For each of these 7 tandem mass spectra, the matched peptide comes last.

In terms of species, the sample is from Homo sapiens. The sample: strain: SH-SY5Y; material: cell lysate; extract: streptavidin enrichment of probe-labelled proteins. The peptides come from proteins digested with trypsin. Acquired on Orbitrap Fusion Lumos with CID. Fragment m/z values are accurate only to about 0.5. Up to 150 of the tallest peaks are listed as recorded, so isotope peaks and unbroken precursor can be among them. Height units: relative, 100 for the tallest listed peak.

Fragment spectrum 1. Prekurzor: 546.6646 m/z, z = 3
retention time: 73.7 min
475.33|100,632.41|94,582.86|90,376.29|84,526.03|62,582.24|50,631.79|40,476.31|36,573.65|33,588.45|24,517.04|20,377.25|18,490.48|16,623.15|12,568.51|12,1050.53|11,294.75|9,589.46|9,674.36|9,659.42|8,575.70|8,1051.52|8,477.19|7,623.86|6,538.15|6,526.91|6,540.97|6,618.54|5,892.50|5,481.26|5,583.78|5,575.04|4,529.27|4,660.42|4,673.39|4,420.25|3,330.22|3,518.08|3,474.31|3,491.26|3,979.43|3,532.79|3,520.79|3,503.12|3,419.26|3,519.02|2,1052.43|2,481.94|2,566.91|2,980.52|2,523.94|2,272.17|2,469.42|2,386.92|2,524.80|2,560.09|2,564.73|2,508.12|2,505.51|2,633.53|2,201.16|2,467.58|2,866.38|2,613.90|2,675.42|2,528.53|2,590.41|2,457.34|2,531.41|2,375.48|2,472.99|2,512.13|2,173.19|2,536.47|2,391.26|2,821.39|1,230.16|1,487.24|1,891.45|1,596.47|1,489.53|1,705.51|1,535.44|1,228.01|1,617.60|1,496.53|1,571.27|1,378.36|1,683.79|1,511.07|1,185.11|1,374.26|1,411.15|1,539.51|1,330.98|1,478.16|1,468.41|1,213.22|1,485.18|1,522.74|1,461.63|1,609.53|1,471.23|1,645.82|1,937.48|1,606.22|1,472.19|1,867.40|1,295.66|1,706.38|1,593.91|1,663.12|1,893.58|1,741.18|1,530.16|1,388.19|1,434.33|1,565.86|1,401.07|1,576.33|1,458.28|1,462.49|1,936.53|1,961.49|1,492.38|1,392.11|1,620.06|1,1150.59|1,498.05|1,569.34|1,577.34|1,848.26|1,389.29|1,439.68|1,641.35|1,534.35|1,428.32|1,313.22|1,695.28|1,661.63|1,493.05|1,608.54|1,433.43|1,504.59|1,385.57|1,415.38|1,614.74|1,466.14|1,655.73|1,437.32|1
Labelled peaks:
ion	m/z
y3++	294.75
y4++	330.22
y1+	376.29
y1+ isotope	377.25
y5++	386.92
y2+	475.33
y2+ isotope	476.31
b9-H2O++	481.26
b9++	490.48
b10-H2O++	517.04
b10++	526.03
b11++	582.24
y3+	588.45
y3+ isotope	589.46
b12-H2O++ or b12-NH3++	623.15
b12++	631.79
y4+	659.42
y4+ isotope	660.42
b9+	979.43
b10+	1050.53
b10+ isotope	1051.52
Peptide call: VQHITDATLAIVK(tmt)
Match probability: 0.99
Mods: a TMT 6/10/11-plex tag on K13
Formula: C71[13C]4H129N18[15N]O21
Monoisotopic mass: 1636.9715 Da
From protein: Acylglycerol kinase, mitochondrial (AGK, Q53H12)

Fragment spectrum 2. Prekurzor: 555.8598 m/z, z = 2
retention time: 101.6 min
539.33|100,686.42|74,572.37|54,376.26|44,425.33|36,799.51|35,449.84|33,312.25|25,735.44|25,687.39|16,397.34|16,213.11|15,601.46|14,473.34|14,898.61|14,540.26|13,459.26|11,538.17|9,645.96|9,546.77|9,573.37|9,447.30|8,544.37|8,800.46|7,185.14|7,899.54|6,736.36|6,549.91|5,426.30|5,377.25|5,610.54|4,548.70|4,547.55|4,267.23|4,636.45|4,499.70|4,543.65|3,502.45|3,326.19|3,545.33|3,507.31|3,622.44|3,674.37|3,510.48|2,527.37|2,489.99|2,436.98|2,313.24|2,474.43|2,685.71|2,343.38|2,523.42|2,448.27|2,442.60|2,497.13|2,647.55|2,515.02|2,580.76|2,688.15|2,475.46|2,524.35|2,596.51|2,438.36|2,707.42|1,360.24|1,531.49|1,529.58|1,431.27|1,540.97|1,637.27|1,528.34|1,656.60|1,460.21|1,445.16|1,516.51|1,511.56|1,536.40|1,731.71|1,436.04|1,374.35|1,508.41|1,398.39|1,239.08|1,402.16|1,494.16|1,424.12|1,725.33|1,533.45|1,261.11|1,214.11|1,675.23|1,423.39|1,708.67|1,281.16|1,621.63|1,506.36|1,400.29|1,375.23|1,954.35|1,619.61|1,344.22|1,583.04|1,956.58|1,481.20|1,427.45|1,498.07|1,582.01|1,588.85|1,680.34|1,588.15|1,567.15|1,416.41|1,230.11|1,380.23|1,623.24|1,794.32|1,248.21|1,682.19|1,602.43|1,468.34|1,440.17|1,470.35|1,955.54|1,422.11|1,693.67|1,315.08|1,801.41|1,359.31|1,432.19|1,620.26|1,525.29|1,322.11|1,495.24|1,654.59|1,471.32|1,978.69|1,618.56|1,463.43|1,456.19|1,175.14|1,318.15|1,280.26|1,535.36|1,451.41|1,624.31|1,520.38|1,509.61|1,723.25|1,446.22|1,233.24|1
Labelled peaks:
ion	m/z
a2+	185.14
b2+	213.11
b3+	312.25
y1+	376.26
y1+ isotope	377.25
a4+	397.34
b4+	425.33
b4+ isotope	426.30
y5++	449.84
y2+	539.33
y2+ isotope	540.26
a5+	544.37
p-H2O++	546.77
b5+	572.37
b5+ isotope	573.37
y3+	686.42
y3+ isotope	687.39
b6+	735.44
b6+ isotope	736.36
y4+	799.51
y4+ isotope	800.46
y5+	898.61
y5+ isotope	899.54
Peptide call: IVVLFYK(tmt)
Match probability: 0.99
Mods: a TMT 6/10/11-plex tag on K7
Formula: C54[13C]4H92N9[15N]O11
Monoisotopic mass: 1109.7052 Da

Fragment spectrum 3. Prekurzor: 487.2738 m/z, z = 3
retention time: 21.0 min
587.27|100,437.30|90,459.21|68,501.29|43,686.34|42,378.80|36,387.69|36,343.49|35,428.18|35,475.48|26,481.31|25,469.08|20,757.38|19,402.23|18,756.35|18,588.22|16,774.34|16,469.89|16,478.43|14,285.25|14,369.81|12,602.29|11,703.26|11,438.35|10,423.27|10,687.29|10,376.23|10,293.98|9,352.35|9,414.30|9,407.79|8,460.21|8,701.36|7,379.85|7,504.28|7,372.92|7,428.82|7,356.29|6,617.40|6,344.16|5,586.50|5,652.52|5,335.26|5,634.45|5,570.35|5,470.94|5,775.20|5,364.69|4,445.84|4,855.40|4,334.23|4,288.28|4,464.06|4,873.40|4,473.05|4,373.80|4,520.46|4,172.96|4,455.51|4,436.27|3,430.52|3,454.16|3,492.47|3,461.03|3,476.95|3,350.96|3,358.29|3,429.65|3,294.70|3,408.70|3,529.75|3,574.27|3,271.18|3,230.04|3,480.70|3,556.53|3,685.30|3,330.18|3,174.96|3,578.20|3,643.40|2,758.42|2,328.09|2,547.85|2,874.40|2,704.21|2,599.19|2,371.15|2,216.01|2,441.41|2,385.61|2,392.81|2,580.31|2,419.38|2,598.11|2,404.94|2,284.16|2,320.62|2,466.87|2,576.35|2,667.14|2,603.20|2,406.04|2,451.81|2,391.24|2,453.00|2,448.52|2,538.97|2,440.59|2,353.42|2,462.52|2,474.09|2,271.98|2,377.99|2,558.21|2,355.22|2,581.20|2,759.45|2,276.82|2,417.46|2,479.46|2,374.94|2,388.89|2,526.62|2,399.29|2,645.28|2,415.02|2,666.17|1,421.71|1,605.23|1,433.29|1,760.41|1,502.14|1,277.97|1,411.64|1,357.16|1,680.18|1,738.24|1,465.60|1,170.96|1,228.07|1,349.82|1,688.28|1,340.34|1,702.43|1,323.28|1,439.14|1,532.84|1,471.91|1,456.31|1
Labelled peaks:
ion	m/z
y5++	293.98
y6++	343.49
b4++	352.35
b5++	387.69
y3+	402.23
b6-H2O++	428.18
b6++	437.30
y4+	459.21
y4+ isotope	460.21
y9-H2O++	478.43
p-H2O+++	481.31
b7++	501.29
a3+	574.27
y5+	587.27
y5+ isotope	588.22
b3+	602.29
b3+ isotope	603.20
b4-H2O+	685.30
y6+	686.34
y6+ isotope	687.29
b4+	703.26
b4+ isotope	704.21
b5-H2O+	756.35
y7+	757.38
y7+ isotope	758.42
b5+	774.34
b5+ isotope	775.20
b6+	873.40
b6+ isotope	874.40
Peptide call: EK(tmt)DTAVQGNIR
Match probability: 0.99
Mods: a TMT 6/10/11-plex tag on K2
Formula: C58[13C]4H107N18[15N]O21
Monoisotopic mass: 1458.7993 Da
From protein: Peflin (PEF1, Q9UBV8)

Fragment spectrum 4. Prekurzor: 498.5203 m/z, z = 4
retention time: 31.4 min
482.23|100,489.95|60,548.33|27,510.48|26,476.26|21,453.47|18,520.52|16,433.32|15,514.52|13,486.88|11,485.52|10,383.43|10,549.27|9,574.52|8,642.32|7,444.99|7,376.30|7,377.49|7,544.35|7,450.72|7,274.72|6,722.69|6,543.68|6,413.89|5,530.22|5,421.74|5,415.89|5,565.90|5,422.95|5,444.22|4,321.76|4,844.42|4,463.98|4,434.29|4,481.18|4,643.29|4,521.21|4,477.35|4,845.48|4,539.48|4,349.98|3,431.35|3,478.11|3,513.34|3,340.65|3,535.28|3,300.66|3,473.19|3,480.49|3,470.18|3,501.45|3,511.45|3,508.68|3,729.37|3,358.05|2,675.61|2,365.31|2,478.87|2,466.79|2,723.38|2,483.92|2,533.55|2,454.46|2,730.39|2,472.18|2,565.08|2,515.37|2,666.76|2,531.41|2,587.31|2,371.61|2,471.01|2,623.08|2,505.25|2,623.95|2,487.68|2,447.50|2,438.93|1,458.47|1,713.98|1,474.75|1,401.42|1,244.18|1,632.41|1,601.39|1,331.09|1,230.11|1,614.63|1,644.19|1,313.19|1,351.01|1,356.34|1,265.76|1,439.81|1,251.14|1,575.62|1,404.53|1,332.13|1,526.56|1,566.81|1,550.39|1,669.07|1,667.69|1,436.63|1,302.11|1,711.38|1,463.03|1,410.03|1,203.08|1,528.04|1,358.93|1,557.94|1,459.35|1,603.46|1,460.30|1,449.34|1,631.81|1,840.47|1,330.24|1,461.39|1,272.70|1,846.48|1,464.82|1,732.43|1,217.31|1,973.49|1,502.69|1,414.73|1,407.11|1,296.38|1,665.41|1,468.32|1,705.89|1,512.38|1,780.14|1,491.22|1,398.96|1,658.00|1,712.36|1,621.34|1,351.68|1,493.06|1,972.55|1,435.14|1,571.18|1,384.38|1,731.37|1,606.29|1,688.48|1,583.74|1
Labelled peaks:
ion	m/z
y1+	376.30
y6+++	383.43
y2+	433.32
y2+ isotope	434.29
y4++	453.47
b10-H2O+++ or b10-NH3+++	476.26
b10+++	482.23
b8++	486.88
y5++	510.48
b4+	513.34
b11+++	520.52
y3+	548.33
y3+ isotope	549.27
y6++	574.52
b5+	642.32
b5+ isotope	643.29
b6+	729.37
b7+	844.42
Peptide call: HLVYESDQNK(tmt)DGK(tmt)
Match probability: 0.99
Mods: a TMT 6/10/11-plex tag on K10 and a TMT 6/10/11-plex tag on K13
Formula: C81[13C]8H141N21[15N]2O28
Monoisotopic mass: 1990.0525 Da
From protein: Calumenin (CALU, O43852)

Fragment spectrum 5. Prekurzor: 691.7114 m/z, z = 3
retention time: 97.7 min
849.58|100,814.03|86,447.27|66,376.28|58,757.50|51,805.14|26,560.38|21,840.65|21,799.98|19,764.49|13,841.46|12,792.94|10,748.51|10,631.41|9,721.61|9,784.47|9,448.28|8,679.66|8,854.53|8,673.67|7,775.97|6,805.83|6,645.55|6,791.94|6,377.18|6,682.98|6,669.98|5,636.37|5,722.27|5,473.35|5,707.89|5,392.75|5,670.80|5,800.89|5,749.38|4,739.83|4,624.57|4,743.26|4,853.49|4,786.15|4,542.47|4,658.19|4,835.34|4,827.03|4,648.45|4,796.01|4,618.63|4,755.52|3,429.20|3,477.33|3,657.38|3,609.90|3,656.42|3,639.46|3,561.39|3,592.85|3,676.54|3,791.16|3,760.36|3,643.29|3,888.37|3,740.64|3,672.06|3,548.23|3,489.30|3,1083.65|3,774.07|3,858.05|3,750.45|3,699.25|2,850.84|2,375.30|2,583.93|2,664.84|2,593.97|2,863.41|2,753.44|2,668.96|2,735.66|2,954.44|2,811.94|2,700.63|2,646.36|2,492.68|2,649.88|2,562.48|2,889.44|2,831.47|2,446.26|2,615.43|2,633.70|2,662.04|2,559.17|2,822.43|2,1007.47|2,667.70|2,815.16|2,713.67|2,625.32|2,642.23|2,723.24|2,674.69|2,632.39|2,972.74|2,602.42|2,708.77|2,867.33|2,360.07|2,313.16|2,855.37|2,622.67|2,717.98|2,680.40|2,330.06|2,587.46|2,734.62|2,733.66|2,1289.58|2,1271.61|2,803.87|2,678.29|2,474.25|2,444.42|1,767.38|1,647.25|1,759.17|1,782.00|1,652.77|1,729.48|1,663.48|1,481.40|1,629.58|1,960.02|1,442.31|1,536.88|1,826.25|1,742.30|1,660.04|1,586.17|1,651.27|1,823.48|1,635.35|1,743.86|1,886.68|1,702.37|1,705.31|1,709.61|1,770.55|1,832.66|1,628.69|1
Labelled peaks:
ion	m/z
y1+	376.28
y1+ isotope	377.18
y2+	447.27
y2+ isotope	448.28
y3+	560.38
y3+ isotope	561.39
y4+	631.41
y4+ isotope	632.39
b14++	721.61
b15-H2O++	748.51
b15++	757.50
b16-H2O++	805.14
b16++	814.03
b17-H2O++	840.65
b17++	849.58
b11+	1083.65
Peptide call: NSSHAGAFVIVTEEAIAK(tmt)
Match probability: 0.99
Mods: a TMT 6/10/11-plex tag on K18
Formula: C89[13C]4H150N23[15N]O29
Monoisotopic mass: 2072.1105 Da
From protein: Alanine--tRNA ligase, cytoplasmic (AARS1, P49588)

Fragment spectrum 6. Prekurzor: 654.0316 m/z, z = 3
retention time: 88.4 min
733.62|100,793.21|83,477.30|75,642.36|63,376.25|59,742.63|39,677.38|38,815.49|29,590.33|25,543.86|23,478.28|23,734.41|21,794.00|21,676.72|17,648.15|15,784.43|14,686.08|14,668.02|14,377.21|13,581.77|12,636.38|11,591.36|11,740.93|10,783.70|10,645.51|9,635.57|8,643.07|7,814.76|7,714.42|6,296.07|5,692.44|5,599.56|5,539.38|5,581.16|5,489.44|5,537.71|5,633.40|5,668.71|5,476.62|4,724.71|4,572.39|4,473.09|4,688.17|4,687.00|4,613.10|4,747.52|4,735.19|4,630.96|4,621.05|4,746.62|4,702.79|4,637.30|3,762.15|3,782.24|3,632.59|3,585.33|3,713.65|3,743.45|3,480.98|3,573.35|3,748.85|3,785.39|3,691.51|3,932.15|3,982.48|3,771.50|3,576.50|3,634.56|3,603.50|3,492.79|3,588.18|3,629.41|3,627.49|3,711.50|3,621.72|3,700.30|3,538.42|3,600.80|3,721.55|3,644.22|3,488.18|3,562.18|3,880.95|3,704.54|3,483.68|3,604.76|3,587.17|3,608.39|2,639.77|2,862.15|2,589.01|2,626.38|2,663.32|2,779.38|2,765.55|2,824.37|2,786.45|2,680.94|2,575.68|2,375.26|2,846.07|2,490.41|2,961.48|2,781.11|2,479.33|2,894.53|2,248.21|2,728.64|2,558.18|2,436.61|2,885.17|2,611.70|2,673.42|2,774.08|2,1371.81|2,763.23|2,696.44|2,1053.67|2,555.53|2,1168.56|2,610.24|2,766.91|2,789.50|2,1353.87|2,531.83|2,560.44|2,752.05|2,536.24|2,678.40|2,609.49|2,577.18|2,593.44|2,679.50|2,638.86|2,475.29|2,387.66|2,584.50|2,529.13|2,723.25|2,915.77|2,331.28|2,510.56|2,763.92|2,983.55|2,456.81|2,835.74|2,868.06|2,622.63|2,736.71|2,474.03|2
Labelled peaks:
ion	m/z
y1+	376.25
y1+ isotope	377.21
y2+	477.30
y2+ isotope	478.28
y3+	590.33
y3+ isotope	591.36
b6-NH3+	636.38
b6-NH3+ isotope	637.30
y10-H2O++	645.51
p-H2O+++	648.15
b13-H2O++	676.72
b13++	686.08
y4+	691.51
b14-H2O++	733.62
b14++	742.63
b7+	782.24
b15++	793.21
b9+	982.48
b9+ isotope	983.55
Peptide call: LSLPQNETVADTTLTK(tmt)
Match probability: 0.99
Mods: a TMT 6/10/11-plex tag on K16
Formula: C82[13C]4H147N20[15N]O30
Monoisotopic mass: 1959.0727 Da
From protein: Echinoderm microtubule-associated protein-like 4 (EML4, Q9HC35)

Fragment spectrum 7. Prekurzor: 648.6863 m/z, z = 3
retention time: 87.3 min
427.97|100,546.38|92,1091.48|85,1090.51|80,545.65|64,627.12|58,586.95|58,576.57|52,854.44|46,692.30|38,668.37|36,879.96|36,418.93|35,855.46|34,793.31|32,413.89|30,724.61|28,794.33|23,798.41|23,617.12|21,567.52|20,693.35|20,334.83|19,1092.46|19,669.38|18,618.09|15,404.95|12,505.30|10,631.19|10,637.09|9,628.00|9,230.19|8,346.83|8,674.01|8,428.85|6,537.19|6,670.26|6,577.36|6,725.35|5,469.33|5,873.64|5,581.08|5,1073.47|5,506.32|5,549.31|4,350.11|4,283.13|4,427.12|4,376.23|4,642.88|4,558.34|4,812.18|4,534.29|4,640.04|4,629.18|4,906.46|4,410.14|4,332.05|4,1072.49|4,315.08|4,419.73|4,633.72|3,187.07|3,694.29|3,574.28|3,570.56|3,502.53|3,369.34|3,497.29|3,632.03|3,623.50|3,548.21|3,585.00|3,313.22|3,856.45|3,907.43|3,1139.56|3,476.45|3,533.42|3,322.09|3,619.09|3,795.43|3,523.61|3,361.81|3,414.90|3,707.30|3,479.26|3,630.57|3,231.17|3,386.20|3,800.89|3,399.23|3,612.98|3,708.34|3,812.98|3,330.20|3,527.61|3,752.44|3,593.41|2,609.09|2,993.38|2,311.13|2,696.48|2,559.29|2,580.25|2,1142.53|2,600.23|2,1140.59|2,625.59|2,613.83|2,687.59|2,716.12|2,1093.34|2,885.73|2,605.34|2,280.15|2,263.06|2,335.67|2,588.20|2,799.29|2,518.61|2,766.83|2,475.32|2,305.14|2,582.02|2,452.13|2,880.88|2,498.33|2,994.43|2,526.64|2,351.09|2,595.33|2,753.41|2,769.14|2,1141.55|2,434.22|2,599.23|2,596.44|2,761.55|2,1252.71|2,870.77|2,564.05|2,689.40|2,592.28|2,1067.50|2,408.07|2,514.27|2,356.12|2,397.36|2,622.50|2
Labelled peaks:
ion	m/z
b2+	187.07
y6++	346.83
b3+	350.11
b5++	427.97
y10++	545.65
b8-H2O++	567.52
b8++	576.57
y13+++	586.95
b9++	627.12
y6+	692.30
y6+ isotope	693.35
y11++	724.61
y7+	793.31
y12++	798.41
b5+	854.44
y13++	879.96
y8+	906.46
y9+	993.38
y9+ isotope	994.43
y10+	1090.51
b9+	1252.71
Peptide call: SVYFK(tmt)PSLTPSGEFR
Match probability: 0.99
Mods: a TMT 6/10/11-plex tag on K5
Formula: C88[13C]4H139N20[15N]O25
Monoisotopic mass: 1943.0356 Da
From protein: Nuclear pore complex protein Nup153 (NUP153, P49790)